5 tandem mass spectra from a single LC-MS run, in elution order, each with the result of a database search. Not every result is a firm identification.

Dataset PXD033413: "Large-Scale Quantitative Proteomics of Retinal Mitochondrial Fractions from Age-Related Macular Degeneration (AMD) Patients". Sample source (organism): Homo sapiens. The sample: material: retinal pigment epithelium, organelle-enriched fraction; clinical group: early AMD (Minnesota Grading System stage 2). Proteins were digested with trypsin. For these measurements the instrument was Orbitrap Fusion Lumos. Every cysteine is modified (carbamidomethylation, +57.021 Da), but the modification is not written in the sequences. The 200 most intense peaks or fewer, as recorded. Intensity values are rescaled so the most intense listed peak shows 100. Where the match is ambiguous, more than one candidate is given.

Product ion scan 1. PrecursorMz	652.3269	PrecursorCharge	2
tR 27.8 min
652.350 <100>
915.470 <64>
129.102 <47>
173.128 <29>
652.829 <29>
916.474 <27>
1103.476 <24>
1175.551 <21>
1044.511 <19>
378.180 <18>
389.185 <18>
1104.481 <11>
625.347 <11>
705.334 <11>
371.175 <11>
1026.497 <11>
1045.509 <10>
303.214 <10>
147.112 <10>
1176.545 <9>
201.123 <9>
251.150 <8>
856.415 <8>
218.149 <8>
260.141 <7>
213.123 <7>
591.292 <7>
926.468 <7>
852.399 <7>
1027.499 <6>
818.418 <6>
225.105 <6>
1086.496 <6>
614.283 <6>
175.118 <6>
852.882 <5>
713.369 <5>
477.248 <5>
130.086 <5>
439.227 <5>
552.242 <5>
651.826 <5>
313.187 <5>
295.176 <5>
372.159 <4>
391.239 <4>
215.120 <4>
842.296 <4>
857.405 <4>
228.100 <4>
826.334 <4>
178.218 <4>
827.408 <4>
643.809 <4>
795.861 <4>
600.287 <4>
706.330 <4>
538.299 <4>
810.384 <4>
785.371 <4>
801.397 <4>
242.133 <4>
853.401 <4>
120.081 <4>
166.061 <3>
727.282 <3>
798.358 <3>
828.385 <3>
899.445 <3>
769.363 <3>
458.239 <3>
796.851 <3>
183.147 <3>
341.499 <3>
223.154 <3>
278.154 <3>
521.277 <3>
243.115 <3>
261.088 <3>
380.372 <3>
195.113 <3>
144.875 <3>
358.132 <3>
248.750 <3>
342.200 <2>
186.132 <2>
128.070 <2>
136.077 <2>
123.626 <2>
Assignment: KMEPLNNVCAK
Reliability: confident
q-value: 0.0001 | Protein match: Chloride channel CLIC-like protein 1 (CLCC1, Q96S66) | Taxon: Homo sapiens | Precursor neutral mass: 1302.639 Da
Ion assignments:
m/z 147.112: y1
m/z 218.149: y2
m/z 378.180: y3
m/z 477.248: y4
m/z 591.292: y5
m/z 705.334: y6
m/z 818.418: y7
m/z 915.470: y8
m/z 458.239: y8^2
m/z 1044.511: y9
m/z 1175.551: y10
m/z 260.141: b2
m/z 389.185: b3
m/z 713.369: b6
m/z 827.408: b7
m/z 926.468: b8
m/z 1086.496: b9
m/z 129.102: y1-H2O
m/z 130.086: y1-NH3
m/z 201.123: y2-NH3
m/z 801.397: y7-NH3
m/z 1026.497: y9-H2O
m/z 242.133: b2-H2O
m/z 243.115: b2-NH3
m/z 371.175: b3-H2O
m/z 372.159: b3-NH3
m/z 810.384: b7-NH3
m/z 643.809: parent-NH3^2
m/z 261.088: int(ME)
m/z 439.227: int(PLNN)
m/z 538.299: int(PLNNV)
m/z 916.474: y8 isotope
m/z 1027.499: y9-H2O isotope
m/z 1045.509: y9 isotope
m/z 1176.545: y10 isotope

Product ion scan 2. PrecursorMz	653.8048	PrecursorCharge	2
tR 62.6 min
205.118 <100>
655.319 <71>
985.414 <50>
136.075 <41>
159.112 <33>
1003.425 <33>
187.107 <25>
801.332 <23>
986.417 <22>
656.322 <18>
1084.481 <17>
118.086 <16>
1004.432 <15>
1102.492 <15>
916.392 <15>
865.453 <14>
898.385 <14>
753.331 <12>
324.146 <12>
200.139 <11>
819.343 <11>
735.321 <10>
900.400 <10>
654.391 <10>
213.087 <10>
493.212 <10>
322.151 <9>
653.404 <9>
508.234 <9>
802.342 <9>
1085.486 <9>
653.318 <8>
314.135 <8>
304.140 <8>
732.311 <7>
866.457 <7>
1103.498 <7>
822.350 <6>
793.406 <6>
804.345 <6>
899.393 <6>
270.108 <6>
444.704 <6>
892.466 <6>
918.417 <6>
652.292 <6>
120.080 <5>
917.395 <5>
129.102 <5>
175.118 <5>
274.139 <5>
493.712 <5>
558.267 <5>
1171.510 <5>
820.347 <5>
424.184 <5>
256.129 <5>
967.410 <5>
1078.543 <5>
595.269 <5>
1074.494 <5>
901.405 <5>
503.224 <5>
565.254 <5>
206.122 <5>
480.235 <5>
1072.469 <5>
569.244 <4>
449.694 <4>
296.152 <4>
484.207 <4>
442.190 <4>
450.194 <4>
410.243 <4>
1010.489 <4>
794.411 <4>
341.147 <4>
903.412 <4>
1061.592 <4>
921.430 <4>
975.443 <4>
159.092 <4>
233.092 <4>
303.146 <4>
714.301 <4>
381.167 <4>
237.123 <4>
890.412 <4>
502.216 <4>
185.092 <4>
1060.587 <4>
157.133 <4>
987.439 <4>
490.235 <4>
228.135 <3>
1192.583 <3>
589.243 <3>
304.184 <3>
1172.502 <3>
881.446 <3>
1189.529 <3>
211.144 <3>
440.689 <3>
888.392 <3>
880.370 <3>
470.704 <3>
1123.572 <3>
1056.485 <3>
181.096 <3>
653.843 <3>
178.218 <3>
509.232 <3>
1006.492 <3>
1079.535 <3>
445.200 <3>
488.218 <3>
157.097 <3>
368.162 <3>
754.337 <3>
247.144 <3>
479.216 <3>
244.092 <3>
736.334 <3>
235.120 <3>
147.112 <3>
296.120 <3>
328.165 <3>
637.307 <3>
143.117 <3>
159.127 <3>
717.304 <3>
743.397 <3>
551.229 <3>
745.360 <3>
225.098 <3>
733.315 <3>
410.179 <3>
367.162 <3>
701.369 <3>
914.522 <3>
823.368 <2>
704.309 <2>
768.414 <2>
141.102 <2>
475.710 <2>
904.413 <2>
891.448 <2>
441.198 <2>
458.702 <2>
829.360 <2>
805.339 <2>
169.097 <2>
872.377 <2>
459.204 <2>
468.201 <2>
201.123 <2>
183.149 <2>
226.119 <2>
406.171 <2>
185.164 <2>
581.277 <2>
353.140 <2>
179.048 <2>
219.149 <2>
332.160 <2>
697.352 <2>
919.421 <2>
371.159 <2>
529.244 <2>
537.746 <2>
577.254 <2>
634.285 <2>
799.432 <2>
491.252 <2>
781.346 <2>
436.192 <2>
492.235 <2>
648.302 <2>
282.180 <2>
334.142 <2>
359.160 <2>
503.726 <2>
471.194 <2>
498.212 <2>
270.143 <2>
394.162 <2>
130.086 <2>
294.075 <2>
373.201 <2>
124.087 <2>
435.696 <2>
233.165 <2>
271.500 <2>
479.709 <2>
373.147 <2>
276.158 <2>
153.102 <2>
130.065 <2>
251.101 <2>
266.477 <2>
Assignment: SPHWGSTYSVSV
Reliability: confident
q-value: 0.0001 | Protein match: Prostaglandin-H2 D-isomerase (PTGDS, P41222) | Taxon: Homo sapiens | Precursor neutral mass: 1305.595 Da
Ion assignments:
m/z 118.086: y1
m/z 205.118: y2
m/z 304.184: y3
m/z 185.092: b2
m/z 322.151: b3
m/z 508.234: b4
m/z 565.254: b5
m/z 753.331: b7
m/z 916.392: b8
m/z 458.702: b8^2
m/z 1003.425: b9
m/z 502.216: b9^2
m/z 1102.492: b10
m/z 1189.529: b11
m/z 595.269: b11^2
m/z 187.107: y2-H2O
m/z 304.140: b3-H2O
m/z 735.321: b7-H2O
m/z 368.162: b7-H2O^2
m/z 898.385: b8-H2O
m/z 449.694: b8-H2O^2
m/z 985.414: b9-H2O
m/z 493.212: b9-H2O^2
m/z 1084.481: b10-H2O
m/z 1171.510: b11-H2O
m/z 157.097: a2
m/z 480.235: a4
m/z 1074.494: a10
m/z 233.092: int(YS-H2O)
m/z 235.120: int(PH)
m/z 251.101: int(YS)
m/z 256.129: int(SVS-H2O)
m/z 274.139: int(SVS)
m/z 296.152: int(HW-CO)
m/z 324.146: int(HW)
m/z 381.167: int(HWG)
m/z 468.201: int(HWGS)
m/z 136.075: immonium Y
m/z 159.092: immonium W
m/z 206.122: y2 isotope
m/z 450.194: b8-H2O^2 isotope
m/z 459.204: b8^2 isotope
m/z 493.712: b9-H2O^2 isotope
m/z 754.337: b7 isotope
m/z 899.393: b8-H2O isotope
m/z 917.395: b8 isotope
m/z 986.417: b9-H2O isotope
m/z 1004.432: b9 isotope
m/z 1085.486: b10-H2O isotope
m/z 1103.498: b10 isotope

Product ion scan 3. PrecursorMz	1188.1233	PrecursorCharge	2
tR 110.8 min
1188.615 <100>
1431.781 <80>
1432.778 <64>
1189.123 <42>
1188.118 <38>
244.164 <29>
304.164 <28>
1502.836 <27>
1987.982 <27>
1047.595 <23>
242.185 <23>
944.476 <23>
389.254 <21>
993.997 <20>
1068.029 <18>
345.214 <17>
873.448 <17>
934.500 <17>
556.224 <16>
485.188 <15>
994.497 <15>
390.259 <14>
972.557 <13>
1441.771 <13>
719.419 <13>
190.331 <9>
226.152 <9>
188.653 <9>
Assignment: IKFPEEEAPSTVLSQNLFTPK
Reliability: probable
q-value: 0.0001 | Protein match: Dolichyl-diphosphooligosaccharide--protein glycosyltransferase subunit 2 (RPN2, P04844) | Taxon: Homo sapiens | Precursor neutral mass: 2374.232 Da
Ion assignments:
m/z 244.164: y2
m/z 345.214: y3
m/z 719.419: y6
m/z 934.500: y8
m/z 1047.595: y9
m/z 1431.781: y13
m/z 1502.836: y14
m/z 993.997: y18^2
m/z 242.185: b2
m/z 389.254: b3
m/z 873.448: b7
m/z 944.476: b8
m/z 1441.771: b13
m/z 485.188: int(PEEE)
m/z 556.224: int(PEEEA)
m/z 994.497: y18^2 isotope
m/z 1432.778: y13 isotope

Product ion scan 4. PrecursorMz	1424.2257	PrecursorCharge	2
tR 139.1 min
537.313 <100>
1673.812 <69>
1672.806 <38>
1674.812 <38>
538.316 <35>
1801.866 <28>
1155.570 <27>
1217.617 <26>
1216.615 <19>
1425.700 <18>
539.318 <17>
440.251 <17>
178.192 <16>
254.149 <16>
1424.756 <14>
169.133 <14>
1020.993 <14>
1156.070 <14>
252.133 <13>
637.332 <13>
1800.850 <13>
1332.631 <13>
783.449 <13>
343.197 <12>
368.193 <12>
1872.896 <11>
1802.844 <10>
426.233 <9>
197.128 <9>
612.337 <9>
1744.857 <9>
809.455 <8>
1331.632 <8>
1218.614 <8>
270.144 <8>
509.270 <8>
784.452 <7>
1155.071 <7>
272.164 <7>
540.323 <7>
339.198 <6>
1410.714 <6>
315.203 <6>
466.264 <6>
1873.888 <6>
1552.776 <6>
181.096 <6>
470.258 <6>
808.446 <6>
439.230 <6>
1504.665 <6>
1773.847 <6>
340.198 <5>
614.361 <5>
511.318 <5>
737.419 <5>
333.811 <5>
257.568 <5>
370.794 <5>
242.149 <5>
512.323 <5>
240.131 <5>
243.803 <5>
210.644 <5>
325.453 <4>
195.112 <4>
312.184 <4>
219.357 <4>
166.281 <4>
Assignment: LSAAPVPTAPAAGAPLMDFGNDFVPPAPR
Reliability: probable
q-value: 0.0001 | Protein match: Reticulon-4 (RTN4, Q9NQC3) | Taxon: Homo sapiens | Precursor neutral mass: 2846.437 Da
Ion assignments:
m/z 537.313: y5
m/z 783.449: y7
m/z 1216.615: y11
m/z 1331.632: y12
m/z 1672.806: y15
m/z 1800.850: y17
m/z 1155.071: y23^2
m/z 272.164: b3
m/z 343.197: b4
m/z 440.251: b5
m/z 737.419: b8
m/z 808.446: b9
m/z 254.149: b3-H2O
m/z 315.203: a4
m/z 252.133: int(PTA-H2O)
m/z 270.144: int(PTA)
m/z 368.193: int(PAAGA)
m/z 466.264: int(PVPTA)
m/z 509.270: int(PTAPAA)
m/z 538.316: y5 isotope
m/z 539.318: y5 2nd isotope
m/z 540.323: y5 3rd isotope
m/z 784.452: y7 isotope
m/z 1217.617: y11 isotope
m/z 1218.614: y11 2nd isotope
m/z 1673.812: y15 isotope
m/z 1674.812: y15 2nd isotope

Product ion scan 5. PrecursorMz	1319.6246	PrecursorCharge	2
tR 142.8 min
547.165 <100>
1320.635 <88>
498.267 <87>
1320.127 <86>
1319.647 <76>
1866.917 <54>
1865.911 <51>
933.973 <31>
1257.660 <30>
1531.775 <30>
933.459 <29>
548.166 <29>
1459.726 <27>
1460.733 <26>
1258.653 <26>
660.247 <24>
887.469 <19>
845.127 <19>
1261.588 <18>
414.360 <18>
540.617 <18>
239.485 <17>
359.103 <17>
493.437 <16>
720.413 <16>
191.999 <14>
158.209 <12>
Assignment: CQ[Ammonia-loss]SMGLLPTHASDWLAFIEPPER
Reliability: possible
Precursor neutral mass: 2637.235 Da
Ion assignments:
m/z 498.267: y4
m/z 887.469: y7
m/z 1257.660: y10
m/z 1459.726: y12
m/z 1865.911: y16
m/z 933.459: y16^2
m/z 359.103: b3
m/z 547.165: b5
m/z 660.247: b6
m/z 548.166: b5 isotope
m/z 1258.653: y10 isotope
m/z 1460.733: y12 isotope
m/z 1866.917: y16 isotope